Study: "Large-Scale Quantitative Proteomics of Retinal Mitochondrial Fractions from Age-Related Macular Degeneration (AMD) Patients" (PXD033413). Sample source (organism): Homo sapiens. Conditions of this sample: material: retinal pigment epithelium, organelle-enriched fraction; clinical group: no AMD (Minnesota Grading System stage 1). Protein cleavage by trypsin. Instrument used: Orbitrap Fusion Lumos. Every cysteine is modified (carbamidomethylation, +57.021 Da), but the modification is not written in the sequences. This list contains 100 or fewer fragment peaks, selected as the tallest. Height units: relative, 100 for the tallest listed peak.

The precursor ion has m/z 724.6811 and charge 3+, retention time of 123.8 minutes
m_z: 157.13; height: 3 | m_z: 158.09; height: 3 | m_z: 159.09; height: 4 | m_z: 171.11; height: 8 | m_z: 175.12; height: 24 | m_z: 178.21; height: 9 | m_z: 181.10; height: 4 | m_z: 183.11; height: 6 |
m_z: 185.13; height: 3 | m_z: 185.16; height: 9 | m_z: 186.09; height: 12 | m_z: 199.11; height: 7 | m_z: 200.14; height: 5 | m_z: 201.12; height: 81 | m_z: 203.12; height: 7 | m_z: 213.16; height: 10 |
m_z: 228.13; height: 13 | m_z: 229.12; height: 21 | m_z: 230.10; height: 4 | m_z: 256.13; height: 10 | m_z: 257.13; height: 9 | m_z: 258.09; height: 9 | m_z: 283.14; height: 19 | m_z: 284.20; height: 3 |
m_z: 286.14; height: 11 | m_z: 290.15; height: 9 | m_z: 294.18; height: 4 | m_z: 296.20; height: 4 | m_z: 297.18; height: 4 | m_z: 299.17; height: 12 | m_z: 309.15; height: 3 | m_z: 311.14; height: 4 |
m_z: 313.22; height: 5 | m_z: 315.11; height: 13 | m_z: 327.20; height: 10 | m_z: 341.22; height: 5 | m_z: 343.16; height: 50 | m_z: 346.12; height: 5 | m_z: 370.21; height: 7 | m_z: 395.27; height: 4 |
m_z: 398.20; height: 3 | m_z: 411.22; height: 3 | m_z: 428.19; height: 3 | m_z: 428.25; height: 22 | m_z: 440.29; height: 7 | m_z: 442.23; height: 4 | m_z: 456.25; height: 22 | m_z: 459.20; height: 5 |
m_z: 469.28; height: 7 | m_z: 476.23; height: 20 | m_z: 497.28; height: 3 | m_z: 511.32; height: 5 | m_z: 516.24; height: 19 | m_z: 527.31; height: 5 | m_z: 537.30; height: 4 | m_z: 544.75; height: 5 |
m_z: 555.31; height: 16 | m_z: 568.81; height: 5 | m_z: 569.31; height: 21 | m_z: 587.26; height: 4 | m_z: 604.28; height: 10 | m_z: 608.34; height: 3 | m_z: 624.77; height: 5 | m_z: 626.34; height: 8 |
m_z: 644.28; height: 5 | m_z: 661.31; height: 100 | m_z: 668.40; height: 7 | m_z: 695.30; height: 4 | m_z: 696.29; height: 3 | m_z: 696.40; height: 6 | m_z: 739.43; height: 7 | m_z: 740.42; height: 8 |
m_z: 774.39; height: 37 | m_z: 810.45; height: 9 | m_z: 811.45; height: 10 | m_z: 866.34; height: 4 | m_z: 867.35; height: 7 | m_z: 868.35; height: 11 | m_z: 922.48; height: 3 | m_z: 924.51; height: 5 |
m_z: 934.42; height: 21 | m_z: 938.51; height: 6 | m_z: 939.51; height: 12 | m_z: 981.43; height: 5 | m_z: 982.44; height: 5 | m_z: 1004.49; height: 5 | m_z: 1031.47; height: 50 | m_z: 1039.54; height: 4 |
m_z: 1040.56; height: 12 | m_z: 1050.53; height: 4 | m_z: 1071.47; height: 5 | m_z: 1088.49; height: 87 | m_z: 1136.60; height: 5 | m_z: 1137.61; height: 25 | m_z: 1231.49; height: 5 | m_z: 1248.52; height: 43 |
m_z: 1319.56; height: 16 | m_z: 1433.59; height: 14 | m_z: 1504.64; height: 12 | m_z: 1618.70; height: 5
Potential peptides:
1. DLGGIVLANACGPCIGQWDR (confidence 0.99)
Chemical formula: C92H146N28O29S2 | Precursor mass error: -1.7 ppm | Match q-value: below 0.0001
Ions assigned: 661.31 -> y5 | 1088.49 -> y9 | 201.12 -> a2 | 1031.47 -> y8 | 343.16 -> b4 | 1248.52 -> y10 | 774.39 -> y6 | 175.12 -> y1 | 428.25 -> a5 | 456.25 -> b5 | 229.12 -> b2 | 934.42 -> y7 | 476.23 -> y3 | 516.24 -> y8 2+ | 555.31 -> b6 | 1319.56 -> y11 | 1433.59 -> y12 | 228.13 -> LGG internal | 315.11 -> CGP internal | 1504.64 -> y13 | 299.17 -> LAN internal | 186.09 -> AN internal | 286.14 -> b3 | 213.16 -> IV internal | 604.28 -> y4 | 327.20 -> GGIV internal | 257.13 -> ANA internal | 290.15 -> y2 | 185.16 -> IV-CO internal | 258.09 -> PC internal | 171.11 -> LG internal | 370.21 -> LANA internal | 739.43 -> b8 | 668.40 -> b7 | 924.51 -> b10 | 544.75 -> y9 2+ | 644.28 -> y5-NH3 | 1071.47 -> y9-NH3 | 1231.49 -> y10-NH3 | 527.31 -> a6 | 624.77 -> y10 2+ | 341.22 -> LGGI internal | 346.12 -> NAC internal | 459.20 -> y3-NH3 | 230.10 -> PC-CO internal | 159.09 -> imm(W) | 537.30 -> b6-H2O | 587.26 -> y4-NH3 | 157.13 -> LA-CO internal | 158.09 -> y1-NH3 | 185.13 -> LA internal | 284.20 -> VLA internal | 428.19 -> GPCI internal